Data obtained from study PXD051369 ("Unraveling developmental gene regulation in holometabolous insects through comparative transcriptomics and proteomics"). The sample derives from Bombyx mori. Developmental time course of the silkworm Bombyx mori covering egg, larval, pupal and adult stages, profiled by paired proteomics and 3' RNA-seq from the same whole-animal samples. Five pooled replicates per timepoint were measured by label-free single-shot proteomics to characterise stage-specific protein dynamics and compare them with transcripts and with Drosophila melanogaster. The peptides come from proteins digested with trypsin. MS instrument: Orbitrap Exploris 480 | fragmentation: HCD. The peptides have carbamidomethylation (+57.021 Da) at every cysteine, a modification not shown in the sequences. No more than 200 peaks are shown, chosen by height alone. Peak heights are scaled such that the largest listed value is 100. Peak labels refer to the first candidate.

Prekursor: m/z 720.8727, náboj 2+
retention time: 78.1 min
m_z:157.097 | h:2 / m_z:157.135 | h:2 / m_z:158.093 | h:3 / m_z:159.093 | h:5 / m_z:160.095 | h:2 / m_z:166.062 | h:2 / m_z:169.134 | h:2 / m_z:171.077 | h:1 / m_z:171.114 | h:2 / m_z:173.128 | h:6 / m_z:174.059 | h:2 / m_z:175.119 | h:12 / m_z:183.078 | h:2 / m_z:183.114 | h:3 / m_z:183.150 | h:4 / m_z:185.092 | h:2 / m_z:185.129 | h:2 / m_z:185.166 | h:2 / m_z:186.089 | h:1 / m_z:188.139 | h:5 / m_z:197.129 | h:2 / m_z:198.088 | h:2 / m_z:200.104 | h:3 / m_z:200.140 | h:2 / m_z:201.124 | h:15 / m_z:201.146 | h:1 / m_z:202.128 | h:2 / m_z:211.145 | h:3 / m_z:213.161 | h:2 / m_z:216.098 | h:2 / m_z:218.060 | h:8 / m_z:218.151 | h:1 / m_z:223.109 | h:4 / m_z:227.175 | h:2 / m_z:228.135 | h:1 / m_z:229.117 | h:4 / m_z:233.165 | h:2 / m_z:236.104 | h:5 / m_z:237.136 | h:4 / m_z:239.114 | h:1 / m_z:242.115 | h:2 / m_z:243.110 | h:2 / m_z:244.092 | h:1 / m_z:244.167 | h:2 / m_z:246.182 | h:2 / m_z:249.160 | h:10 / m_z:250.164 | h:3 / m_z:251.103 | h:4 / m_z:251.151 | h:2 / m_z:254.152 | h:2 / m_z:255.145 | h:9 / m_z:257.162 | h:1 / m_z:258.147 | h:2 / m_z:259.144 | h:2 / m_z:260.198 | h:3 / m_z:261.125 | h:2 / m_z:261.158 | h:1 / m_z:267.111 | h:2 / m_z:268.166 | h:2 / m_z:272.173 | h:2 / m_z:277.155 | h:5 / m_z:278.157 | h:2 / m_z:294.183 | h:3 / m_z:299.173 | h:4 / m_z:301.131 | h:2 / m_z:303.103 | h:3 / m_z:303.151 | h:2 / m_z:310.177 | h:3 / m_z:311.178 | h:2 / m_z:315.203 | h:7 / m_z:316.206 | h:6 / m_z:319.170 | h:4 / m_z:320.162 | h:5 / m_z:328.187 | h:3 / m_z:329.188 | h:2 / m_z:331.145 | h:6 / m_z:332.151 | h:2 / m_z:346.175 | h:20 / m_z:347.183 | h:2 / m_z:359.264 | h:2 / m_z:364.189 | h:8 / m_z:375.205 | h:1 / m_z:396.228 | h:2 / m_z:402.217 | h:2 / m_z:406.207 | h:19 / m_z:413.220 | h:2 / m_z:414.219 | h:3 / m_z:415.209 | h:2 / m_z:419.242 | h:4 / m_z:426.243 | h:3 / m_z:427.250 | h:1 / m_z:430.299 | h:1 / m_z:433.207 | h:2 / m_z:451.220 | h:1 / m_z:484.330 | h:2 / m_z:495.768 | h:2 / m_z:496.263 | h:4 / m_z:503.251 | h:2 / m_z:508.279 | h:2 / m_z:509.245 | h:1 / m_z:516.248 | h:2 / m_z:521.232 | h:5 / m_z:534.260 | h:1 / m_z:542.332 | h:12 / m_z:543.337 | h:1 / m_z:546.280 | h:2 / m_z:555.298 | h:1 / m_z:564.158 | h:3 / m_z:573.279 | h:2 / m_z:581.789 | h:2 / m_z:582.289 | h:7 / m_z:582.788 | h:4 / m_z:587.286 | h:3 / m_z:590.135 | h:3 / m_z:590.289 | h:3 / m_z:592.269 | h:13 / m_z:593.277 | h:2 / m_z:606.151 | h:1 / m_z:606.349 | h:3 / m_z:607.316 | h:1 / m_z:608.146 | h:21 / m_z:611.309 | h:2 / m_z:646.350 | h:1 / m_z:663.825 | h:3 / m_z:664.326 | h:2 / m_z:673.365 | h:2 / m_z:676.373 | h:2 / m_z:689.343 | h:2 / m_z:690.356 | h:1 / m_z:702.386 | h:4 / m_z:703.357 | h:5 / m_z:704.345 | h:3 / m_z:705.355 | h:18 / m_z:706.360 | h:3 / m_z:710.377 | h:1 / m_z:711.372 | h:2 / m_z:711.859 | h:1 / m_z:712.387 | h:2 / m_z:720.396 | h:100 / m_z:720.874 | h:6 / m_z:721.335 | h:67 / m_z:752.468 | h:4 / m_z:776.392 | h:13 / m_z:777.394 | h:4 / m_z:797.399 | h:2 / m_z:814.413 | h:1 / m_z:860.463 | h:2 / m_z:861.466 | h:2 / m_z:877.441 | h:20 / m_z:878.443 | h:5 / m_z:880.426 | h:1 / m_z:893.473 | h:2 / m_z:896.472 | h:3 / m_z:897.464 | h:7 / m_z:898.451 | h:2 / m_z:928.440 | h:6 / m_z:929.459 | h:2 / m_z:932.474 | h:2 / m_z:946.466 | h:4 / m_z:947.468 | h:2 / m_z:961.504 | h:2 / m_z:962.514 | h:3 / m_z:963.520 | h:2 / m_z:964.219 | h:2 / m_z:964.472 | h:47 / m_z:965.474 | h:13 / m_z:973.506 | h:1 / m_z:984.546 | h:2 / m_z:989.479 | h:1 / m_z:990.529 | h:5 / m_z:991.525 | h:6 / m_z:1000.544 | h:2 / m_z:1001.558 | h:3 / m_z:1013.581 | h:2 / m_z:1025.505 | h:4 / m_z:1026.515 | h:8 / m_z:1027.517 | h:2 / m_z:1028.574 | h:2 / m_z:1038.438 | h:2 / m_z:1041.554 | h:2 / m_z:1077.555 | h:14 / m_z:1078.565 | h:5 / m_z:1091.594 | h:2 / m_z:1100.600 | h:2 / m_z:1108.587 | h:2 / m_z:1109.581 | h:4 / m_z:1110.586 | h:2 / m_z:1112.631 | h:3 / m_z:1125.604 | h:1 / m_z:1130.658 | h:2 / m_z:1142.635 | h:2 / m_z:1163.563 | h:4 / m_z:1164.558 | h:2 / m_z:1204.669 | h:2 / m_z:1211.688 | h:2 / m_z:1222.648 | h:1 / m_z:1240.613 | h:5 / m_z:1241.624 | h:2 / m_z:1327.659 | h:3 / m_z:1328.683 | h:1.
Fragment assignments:
mz,ion
175.12,y1
319.17,y3
406.21,y4
521.23,y5
592.27,y6
705.36,y7
776.39,y8
877.44,y9
964.47,y10
1077.56,y11
1240.61,y12
1327.66,y13
201.12,b2
364.19,b3
158.09,y1-NH3
946.47,y10-H2O
183.11,b2-H2O
346.18,b3-H2O
173.13,a2
720.87,precursor 2+
157.14,internal AL-CO
185.13,internal AL
223.11,internal SY-CO
249.16,internal YL-CO
251.10,internal SY
277.16,internal YL
451.22,internal SYLS
202.13,b2 M+1
250.16,internal YL-CO M+1
278.16,internal YL M+1
593.28,y6 M+1
706.36,y7 M+1
777.39,y8 M+1
878.44,y9 M+1
947.47,y10-H2O M+1
965.47,y10 M+1
1078.57,y11 M+1
1241.62,y12 M+1
Interpretation: LSYLSTALADSGSR
Match probability: 0.99
Modifications: none; Calculated mass: 1439.7256 Da; Error: +3.6 ppm; Protein: Proteasome-associated protein ECM29-like protein (A0A8R2R823); Residues: 1363-1376; Precursor neutral mass: 1439.731 Da; Stretches of unproven order: G12-S13